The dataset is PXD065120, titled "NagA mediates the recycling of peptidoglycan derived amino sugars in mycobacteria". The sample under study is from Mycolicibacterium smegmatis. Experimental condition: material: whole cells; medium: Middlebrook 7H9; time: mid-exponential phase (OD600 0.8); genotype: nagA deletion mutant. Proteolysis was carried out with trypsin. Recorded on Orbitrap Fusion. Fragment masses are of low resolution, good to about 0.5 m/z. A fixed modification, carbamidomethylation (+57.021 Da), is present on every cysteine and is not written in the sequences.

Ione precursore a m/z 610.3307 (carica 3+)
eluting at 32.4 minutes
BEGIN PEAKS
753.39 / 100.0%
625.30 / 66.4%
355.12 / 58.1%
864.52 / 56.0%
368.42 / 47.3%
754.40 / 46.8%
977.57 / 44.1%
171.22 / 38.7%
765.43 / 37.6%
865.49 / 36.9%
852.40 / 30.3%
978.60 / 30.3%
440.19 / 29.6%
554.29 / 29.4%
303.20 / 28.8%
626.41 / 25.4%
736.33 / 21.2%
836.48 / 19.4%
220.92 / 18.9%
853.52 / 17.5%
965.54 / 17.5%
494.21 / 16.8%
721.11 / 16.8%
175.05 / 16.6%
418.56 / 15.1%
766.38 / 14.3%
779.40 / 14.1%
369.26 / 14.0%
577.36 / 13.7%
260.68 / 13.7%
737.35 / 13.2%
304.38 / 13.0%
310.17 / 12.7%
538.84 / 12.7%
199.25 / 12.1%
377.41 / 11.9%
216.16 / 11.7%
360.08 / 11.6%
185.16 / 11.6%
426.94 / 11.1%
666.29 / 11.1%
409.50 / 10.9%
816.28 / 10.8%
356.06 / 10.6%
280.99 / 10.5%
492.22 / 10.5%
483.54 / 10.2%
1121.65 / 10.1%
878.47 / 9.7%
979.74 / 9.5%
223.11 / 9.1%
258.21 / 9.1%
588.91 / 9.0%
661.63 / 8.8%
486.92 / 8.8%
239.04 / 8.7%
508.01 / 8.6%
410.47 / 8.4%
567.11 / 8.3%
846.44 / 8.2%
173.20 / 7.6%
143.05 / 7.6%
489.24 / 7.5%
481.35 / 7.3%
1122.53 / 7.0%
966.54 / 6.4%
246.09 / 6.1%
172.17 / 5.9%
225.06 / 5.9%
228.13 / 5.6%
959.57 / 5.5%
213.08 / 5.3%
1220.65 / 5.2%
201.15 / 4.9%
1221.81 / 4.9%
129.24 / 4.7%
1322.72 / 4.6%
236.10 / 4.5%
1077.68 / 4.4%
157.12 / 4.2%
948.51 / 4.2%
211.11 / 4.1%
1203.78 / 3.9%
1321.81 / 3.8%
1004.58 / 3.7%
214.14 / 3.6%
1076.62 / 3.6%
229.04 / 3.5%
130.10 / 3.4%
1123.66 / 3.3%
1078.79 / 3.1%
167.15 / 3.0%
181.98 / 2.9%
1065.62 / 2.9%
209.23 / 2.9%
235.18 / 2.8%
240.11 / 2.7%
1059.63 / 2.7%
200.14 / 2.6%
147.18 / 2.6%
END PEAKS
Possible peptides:
  VVGDHTVGVLVQANHGAR: 99%
Mods: none
Calculated mass: 1827.9704 Da
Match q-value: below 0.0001
Source protein: D-aminopeptidase (MSMEG_2092, A0QU64)
Protein positions: 189-206
Protein's organism: Mycolicibacterium smegmatis
Neutral mass: 1827.970 Da
Stretches of unproven order: G3-H5
Fragment assignments: 753.39 [y7], 625.30 [y6], 355.12 [b7++], 864.52 [b9], 754.40 [y7 isotope], 977.57 [b10], 171.22 [a2], 765.43 [b8], 852.40 [y8], 978.60 [b10 isotope], 440.19 [y4], 554.29 [y5], 303.20 [y3], 626.41 [y6 isotope], 736.33 [y7-NH3], 220.92 [y4++], 853.52 [y8 isotope], 965.54 [y9], 175.05 [y1], 766.38 [b8 isotope], 577.36 [y17+++], 737.35 [y7-NH3 isotope], 538.84 [b11++], 199.25 [b2], 377.41 [y7++], 426.94 [y8++], 816.28 [y16++], 483.54 [y9++], 1121.65 [y11], 661.63 [y13++], 846.44 [b9-H2O], 489.24 [b10++], 1122.53 [y11 isotope], 966.54 [y9 isotope], 246.09 [y2], 959.57 [b10-H2O], 1220.65 [y12], 1221.81 [y12 isotope], 157.12 [y1-H2O], 948.51 [y9-NH3], 1321.81 [y13], 1076.62 [b11]